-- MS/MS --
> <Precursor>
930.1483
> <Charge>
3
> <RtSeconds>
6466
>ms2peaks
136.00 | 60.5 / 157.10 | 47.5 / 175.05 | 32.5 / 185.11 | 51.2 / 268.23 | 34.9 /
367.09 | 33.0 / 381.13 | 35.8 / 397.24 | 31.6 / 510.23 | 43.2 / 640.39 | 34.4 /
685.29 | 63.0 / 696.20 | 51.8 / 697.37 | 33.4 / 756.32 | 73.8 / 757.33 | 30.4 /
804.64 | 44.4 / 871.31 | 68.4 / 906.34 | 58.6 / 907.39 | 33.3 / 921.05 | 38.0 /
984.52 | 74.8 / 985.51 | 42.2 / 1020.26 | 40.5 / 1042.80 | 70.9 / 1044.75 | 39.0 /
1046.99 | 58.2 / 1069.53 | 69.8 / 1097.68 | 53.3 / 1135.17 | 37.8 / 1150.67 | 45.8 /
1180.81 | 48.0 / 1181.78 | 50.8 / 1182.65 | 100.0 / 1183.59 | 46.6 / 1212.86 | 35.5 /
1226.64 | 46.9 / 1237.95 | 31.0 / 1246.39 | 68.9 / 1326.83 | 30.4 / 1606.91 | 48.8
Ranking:
#1 NHDTLDPIYLPVALELLDAPEHFR [0.99]
Mods: none; Elemental formula: C128H194N32O38; Theoretical neutral mass: 2787.4232 Da; Mass error: -0.0 ppm; Cleavages seen: 14 of 23; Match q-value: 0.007; Protein's organism: Mus musculus; Specificity: one end was not made by the enzyme; Stretches of unproven order: N1-D3, T4-D6, V12-L14, P20-F23
Matched peaks: {"175.05": "y1", "685.29": "y5", "756.32": "y6", "871.31": "y7", "984.52": "y8", "1097.68": "y9", "1226.64": "y10", "1606.91": "y14", "1046.99": "y18++", "367.09": "b3", "696.20": "b6", "397.24": "b7++", "906.34": "b8", "1069.53": "b9", "1182.65": "b10", "640.39": "b11++", "157.10": "y1-H2O", "136.00": "imm. Y", "757.33": "y6 13C", "907.39": "b8 13C", "985.51": "y8 13C", "1183.59": "b10 13C"}

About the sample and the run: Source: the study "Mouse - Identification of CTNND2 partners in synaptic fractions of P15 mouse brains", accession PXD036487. Organism: Mus musculus. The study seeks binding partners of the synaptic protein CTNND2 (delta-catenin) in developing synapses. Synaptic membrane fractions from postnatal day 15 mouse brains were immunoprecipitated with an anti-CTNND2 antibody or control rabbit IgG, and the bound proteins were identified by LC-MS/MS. Conditions of this sample: strain: Swiss; material: brain synaptic membrane fraction; time: postnatal day 15. Proteins were proteolysed with trypsin. Fragmentation: HCD; instrument: Orbitrap Fusion. Low-resolution MS/MS; allow 0.5 m/z on fragment masses.